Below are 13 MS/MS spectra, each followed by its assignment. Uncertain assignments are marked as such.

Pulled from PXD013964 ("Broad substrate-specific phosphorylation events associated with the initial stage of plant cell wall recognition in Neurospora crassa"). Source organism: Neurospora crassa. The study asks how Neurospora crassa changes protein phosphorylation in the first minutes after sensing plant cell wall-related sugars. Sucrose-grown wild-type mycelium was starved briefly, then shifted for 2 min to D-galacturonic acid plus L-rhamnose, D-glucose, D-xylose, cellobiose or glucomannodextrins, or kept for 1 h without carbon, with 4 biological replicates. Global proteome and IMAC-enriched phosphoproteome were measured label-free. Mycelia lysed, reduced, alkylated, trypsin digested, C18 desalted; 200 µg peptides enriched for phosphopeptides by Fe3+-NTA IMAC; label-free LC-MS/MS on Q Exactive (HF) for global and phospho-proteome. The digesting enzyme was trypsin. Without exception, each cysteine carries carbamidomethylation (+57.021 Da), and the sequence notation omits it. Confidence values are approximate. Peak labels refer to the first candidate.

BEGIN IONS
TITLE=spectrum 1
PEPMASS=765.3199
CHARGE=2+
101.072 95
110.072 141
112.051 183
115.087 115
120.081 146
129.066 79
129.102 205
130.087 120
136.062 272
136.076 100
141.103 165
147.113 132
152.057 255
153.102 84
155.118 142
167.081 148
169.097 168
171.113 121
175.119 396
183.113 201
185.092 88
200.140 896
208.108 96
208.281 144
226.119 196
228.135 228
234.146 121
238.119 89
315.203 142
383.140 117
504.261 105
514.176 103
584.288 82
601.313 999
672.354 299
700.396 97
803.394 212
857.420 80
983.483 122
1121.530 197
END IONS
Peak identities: y(1) (175.119); y(4) (504.261); y(5) (601.313); y(6) (672.354); y(7) (803.394); b(2) (228.135); y(5)-NH3 (584.288); y(9)-CH4SO (983.483); a(2) (200.140); internal AP-CO (141.103); internal AP (169.097)
Top hit: NISS(+79.97)PM(+15.99)MAPPMTR isolated at M+1 (confidence 70%) / NIS(+79.97)SPM(+15.99)MAPPMTR isolated at M+1 (confidence 15%)
These differ only in where the modification sits.
Protein's organism: Neurospora crassa

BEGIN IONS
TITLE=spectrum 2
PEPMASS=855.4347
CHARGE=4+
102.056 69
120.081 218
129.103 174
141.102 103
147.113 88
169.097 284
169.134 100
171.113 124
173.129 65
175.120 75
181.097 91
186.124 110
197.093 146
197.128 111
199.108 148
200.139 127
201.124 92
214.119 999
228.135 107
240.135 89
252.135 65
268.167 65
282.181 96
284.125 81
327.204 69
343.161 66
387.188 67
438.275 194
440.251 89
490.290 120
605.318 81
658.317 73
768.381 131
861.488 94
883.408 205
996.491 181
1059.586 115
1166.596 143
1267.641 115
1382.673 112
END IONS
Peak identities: nothing assigned
Top hit: no peptide assigned

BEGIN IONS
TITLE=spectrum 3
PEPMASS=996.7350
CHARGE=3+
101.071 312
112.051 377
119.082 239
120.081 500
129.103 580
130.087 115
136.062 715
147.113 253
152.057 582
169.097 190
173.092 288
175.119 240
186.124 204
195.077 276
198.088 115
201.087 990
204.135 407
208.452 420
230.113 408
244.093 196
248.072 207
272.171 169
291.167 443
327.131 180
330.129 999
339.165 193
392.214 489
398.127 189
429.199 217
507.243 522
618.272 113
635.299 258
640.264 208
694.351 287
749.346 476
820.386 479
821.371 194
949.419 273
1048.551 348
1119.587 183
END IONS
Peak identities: y(1) (147.113); y(2) (204.135); y(3) (291.167); y(4) (392.214); y(5) (507.243); y(6) (635.299); y(7) (749.346); y(8) (820.386); y(9) (949.419); b(2) (230.113); y(1)-H2O (129.103); y(1)-NH3 (130.087); y(2)-H2O (186.124); y(6)-NH3 (618.272); b(4)-NH3 (327.131); internal EEA (330.129); internal GEIE (429.199); Imm-Q (101.071); Imm-F (120.081)
Top hit: TQGGN(+0.98)GEIEGTFDCQSNNEEANQDTSGK (confidence 50%) / TQGGNGEIEGTFDCQSNN(+0.98)EEANQDTSGK (confidence 10%) / TQGGNGEIEGTFDCQSN(+0.98)NEEANQDTSGK (confidence 10%)
These differ only in where the modification sits.

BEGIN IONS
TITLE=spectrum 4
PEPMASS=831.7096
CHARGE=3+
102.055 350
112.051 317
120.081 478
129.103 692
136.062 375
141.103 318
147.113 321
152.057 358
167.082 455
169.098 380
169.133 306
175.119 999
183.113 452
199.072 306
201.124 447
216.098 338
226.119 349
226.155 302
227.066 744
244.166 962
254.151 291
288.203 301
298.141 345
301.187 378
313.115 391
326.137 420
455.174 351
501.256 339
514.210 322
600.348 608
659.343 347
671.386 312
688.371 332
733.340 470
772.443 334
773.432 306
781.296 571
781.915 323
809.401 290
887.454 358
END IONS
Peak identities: y(1) (175.119); y(5) (600.348); y(6) (671.386); y(7) (772.443); b(3)-H3PO4 (254.151); Imm-E (102.055)
Top hit: ALS(+79.97)LAS(+79.97)TKGGSSDAENATAPAEKR isolated at M+1 (confidence 20%) / ALSLAS(+79.97)T(+79.97)KGGSSDAENATAPAEKR isolated at M+1 (confidence 5%) / ALS(+79.97)LAST(+79.97)KGGSSDAENATAPAEKR isolated at M+1 (confidence 5%) / ALSLAS(+79.97)TKGGSS(+79.97)DAENATAPAEKR isolated at M+1 (confidence 5%)
These differ only in where the modification sits.

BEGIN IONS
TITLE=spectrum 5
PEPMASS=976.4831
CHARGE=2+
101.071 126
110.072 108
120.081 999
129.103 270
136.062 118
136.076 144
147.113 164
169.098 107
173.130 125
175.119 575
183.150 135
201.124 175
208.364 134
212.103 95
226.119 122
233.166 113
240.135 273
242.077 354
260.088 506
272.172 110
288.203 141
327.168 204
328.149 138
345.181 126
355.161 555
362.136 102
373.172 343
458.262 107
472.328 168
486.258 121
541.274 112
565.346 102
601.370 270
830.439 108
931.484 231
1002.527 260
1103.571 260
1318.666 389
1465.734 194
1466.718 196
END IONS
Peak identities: y(1) (175.119); y(2) (288.203); y(4) (472.328); y(5) (601.370); y(7) (830.439); y(8) (931.484); y(9) (1002.527); y(10) (1103.571); y(12) (1318.666); y(13) (1465.734); b(3) (260.088); b(4) (373.172); b(5) (486.258); b(3)-H2O (242.077); b(4)-H2O (355.161); a(5) (458.262); internal SL-CO (173.130); internal SL (201.124); Imm-Q (101.071); Imm-F (120.081)
Top hit: DGSLLFSQTATNDEALIR isolated at M+1 (confidence 85%)
Chemical formula: C83H135N23O31
Bond coverage: 12 of 17
Protein's organism: Neurospora crassa

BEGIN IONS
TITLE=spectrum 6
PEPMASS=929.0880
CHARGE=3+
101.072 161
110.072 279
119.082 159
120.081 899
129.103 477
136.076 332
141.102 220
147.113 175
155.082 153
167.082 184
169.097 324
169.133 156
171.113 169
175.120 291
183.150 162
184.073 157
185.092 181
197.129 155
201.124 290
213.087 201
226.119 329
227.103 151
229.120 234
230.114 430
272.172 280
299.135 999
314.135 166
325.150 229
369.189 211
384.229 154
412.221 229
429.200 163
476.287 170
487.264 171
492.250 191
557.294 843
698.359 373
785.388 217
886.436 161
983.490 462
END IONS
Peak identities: y(1) (175.120); y(2) (272.172); y(6) (698.359); y(7) (785.388); y(8) (886.436); y(9) (983.490); y(9)++ (492.250); b(3)-H2O (369.189); internal SNP (299.135); internal PSE (314.135); Imm-Q (101.072); Imm-F (120.081)
Top hit: WSLISEMPSEFAPS(+79.97)SAPTSPQSNPR isolated at M+2 (confidence 30%) / WSLISEMPSEFAPSS(+79.97)APTSPQSNPR isolated at M+2 (confidence 20%) / WS(+79.97)LISEMPSEFAPSSAPTSPQSNPR isolated at M+2 (confidence 20%) / WSLIS(+79.97)EMPSEFAPSSAPTSPQSNPR isolated at M+2 (confidence 10%)
These differ only in where the modification sits.

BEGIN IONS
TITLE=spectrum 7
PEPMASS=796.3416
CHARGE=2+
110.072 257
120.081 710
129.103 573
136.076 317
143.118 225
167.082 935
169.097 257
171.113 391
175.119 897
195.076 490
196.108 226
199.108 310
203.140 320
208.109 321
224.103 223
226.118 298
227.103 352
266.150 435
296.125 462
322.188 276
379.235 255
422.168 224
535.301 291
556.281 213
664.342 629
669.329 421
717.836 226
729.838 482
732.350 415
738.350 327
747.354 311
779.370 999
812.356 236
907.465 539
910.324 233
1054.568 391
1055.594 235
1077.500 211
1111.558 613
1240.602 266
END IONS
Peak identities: y(1) (175.119); y(2) (322.188); y(4) (535.301); y(5) (664.342); y(6) (779.370); y(7) (907.465); y(9) (1111.558); y(9)++ (556.281); y(10) (1240.602); y(11)++ (669.329); p-H3PO4++ (747.354); internal PE-CO (199.108); internal PE (227.103); Imm-F (120.081)
Top hit: SS(+79.97)PEGFKDENVFR (confidence 85%) / S(+79.97)SPEGFKDENVFR (confidence 15%)
These differ only in where the modification sits.
Chemical formula: C66H99N18O26P
Precursor error: -1.8 ppm
Bond coverage: 9 of 12
Protein's organism: Neurospora crassa

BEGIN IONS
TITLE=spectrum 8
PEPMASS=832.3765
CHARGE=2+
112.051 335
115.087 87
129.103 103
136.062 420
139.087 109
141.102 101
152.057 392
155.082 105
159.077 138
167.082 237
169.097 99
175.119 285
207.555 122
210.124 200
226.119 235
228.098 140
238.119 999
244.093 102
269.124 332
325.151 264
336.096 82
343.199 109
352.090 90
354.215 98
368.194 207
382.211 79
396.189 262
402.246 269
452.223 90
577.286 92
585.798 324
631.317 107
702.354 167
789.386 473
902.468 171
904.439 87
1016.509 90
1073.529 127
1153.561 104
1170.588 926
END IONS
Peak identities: y(1) (175.119); y(3) (402.246); y(5) (631.317); y(6) (702.354); y(7) (789.386); y(8) (902.468); y(9) (1016.509); y(10) (1073.529); y(11) (1170.588); y(11)++ (585.798); b(2) (159.077); y(11)-NH3 (1153.561); y(11)-NH3++ (577.286); b(3)-H3PO4 (228.098); b(4)-H3PO4 (325.151); b(5)-H3PO4 (396.189); internal PA-CO (141.102); internal PG (155.082); internal PA (169.097); internal APG (226.119); internal PGN (269.124); internal AS(+79.97)P (336.096); internal PGNL (382.211)
Top hit: SAS(+79.97)PAPGNLSANDNIR (confidence 98%)
Chemical formula: C64H107N22O28P
Precursor error: +1.3 ppm
Bond coverage: 10 of 15
Protein's organism: Neurospora crassa

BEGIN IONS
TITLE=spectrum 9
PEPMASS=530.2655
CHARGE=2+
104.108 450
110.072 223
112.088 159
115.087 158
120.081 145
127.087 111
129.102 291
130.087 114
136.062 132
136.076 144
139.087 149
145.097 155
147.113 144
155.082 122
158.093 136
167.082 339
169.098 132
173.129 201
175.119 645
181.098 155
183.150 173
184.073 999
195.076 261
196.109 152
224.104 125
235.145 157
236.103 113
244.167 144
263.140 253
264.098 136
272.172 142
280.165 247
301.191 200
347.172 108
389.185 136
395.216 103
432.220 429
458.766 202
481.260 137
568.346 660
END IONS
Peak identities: y(1) (147.113); y(2) (244.167); y(3) (301.191); y(6) (568.346); y(1)-H2O (129.102); y(1)-NH3 (130.087); b(2)-H3PO4 (184.073)
Top hit: NS(+79.97)PIPAVGPK (confidence 99%)
Chemical formula: C44H75N12O16P
Precursor error: +0.3 ppm
Bond coverage: 4 of 9
Protein's organism: Neurospora crassa

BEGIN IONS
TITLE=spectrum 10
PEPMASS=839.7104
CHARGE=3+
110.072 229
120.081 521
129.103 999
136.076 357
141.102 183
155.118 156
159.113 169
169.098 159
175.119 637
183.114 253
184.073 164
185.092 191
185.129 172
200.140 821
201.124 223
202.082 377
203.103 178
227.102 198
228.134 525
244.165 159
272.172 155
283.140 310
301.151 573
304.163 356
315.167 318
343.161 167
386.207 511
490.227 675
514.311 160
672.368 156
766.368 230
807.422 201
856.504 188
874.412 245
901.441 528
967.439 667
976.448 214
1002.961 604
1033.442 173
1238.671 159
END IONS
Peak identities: y(1) (175.119); y(2) (304.163); y(4) (490.227); y(8) (901.441); b(3) (301.151); y(13)-H3PO4++ (766.368); y(15)-H3PO4++ (874.412); y(17)-H3PO4++ (967.439); y(18)-H3PO4++ (1002.961); b(2)-H2O (169.098); b(3)-H2O (283.140); b(10)-NH3 (1033.442); a(2) (159.113); internal SN-H2O (184.073); internal LA (185.129); internal AK (200.140); internal SN (202.082); internal NL (228.134); internal SNL (315.167); internal SNLA (386.207); Imm-Y (136.076)
Top hit: VSNLAGESEYRPMT(+79.97)PAKDGEER isolated at M+1 (confidence 85%)
Chemical formula: C101H163N30O41PS
Bond coverage: 5 of 21
Protein's organism: Neurospora crassa

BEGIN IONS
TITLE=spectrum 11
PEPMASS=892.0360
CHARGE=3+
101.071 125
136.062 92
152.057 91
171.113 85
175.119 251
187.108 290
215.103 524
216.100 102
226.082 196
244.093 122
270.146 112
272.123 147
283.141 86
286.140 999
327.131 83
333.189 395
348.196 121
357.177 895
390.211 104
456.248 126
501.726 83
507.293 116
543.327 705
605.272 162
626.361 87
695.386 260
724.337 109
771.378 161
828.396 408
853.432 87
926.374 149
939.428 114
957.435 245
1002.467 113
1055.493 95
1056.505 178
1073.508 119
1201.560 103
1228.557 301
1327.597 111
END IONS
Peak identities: y(1) (175.119); y(3) (333.189); y(5) (543.327); y(6) (724.337); b(2) (244.093); b(9) (1002.467); b(10) (1073.508); b(11) (1201.560); y(6)-H3PO4 (626.361); b(2)-H2O (226.082); b(3)-H2O (327.131); b(10)-H2O (1055.493); a(2) (216.100); Imm-Q (101.071)
Top hit: ENTSGPRPYAQTGVS(+79.97)GTS(+79.97)T(+79.97)PIGTR (confidence 30%) / ENTSGPRPYAQTGVS(+79.97)GT(+79.97)ST(+79.97)PIGTR (confidence 25%) / ENTSGPRPYAQT(+79.97)GVS(+79.97)GTST(+79.97)PIGTR (confidence 15%) / ENTSGPRPYAQTGVSGT(+79.97)S(+79.97)T(+79.97)PIGTR (confidence 5%)
These differ only in where the modification sits.

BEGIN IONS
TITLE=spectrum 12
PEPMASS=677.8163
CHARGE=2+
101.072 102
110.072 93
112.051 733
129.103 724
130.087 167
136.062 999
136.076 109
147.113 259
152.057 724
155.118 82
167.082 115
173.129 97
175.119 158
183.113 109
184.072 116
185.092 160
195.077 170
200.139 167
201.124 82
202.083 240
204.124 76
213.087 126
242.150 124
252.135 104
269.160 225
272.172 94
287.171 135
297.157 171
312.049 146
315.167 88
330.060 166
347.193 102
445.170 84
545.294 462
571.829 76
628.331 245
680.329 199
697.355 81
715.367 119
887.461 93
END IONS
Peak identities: y(1) (147.113); y(3) (347.193); y(5) (545.294); b(3) (202.083); b(4) (315.167); y(1)-H2O (129.103); y(1)-NH3 (130.087); y(6)-H3PO4 (628.331); y(7)-H3PO4 (715.367); b(3)-H2O (184.072); b(4)-H2O (297.157); a(4) (287.171); Imm-Q (101.072)
Top hit: GGSLQVST(+79.97)PTAEK (confidence 80%) / GGSLQVS(+79.97)TPTAEK (confidence 20%)
These differ only in where the modification sits.
Protein's organism: Neurospora crassa

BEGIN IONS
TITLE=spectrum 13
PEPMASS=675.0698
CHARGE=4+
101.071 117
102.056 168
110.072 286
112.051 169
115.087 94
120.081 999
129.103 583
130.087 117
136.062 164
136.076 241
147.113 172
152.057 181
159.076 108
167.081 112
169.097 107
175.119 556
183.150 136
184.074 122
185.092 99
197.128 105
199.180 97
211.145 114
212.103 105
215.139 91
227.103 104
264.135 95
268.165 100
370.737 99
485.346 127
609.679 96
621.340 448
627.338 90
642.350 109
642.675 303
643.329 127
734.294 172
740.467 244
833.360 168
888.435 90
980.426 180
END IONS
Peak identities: y(1) (147.113); y(4) (485.346); y(6)+++ (215.139); y(7) (740.467); y(7)++ (370.737); b(6) (734.294); b(7) (833.360); b(8) (980.426); y(1)-H2O (129.103); y(1)-NH3 (130.087); Imm-E (102.056); Imm-F (120.081)
Top hit: MM(+15.99)SRPDVFPPSPESAET(+79.97)PASPLKK isolated at M+2 (confidence 35%) / M(+15.99)MSRPDVFPPS(+79.97)PESAETPASPLKK isolated at M+2 (confidence 25%) / M(+15.99)MSRPDVFPPSPESAET(+79.97)PASPLKK isolated at M+2 (confidence 20%) / M(+15.99)MSRPDVFPPSPES(+79.97)AETPASPLKK isolated at M+2 (confidence 10%)
These differ only in where the modification sits.
Protein's organism: Neurospora crassa